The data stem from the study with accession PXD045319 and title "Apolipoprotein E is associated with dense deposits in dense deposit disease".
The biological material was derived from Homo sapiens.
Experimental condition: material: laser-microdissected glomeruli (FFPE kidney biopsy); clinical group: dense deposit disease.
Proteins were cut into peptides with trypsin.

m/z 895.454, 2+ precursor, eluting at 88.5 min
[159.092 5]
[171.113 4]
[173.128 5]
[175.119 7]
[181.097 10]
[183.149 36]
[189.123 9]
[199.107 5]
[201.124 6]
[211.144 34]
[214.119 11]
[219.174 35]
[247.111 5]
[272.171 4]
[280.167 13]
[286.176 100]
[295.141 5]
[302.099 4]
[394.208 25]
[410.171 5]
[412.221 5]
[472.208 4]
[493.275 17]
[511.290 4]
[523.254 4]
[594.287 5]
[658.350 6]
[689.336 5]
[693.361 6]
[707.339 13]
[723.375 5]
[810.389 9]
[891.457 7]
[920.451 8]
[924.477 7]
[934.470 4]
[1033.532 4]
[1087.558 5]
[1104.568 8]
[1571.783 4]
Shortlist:
- VNPTVFFDIAVDGEPLG [99%]
Formula: C83H124N18O26 | Monoisotopic mass: 1788.8934 Da | Bonds covered: 9 of 16 | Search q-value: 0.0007 | Organism: Homo sapiens | Specificity: one end was not made by the enzyme | Residues the ladder does not order: V1-N2, P3-T4, F7-D8, V11-E14, L16-G17
Peaks accounted for:
mz,ion
171.113,y2-18
173.128,int. TV-28
181.097,int. PT-18
183.149,int. PL-28
189.123,y2
199.107,int. PT
201.124,int. TV
211.144,int. PL
214.119,b2
286.176,y3
295.141,int. FF
302.099,int. DGE
394.208,b4-18
410.171,int. FFD
412.221,b4
493.275,b5-18
511.290,b5
523.254,int. FFDI
658.350,b6
707.339,int. PTVFFD
920.451,b8
1033.532,b9
1087.558,b10-17
1104.568,b10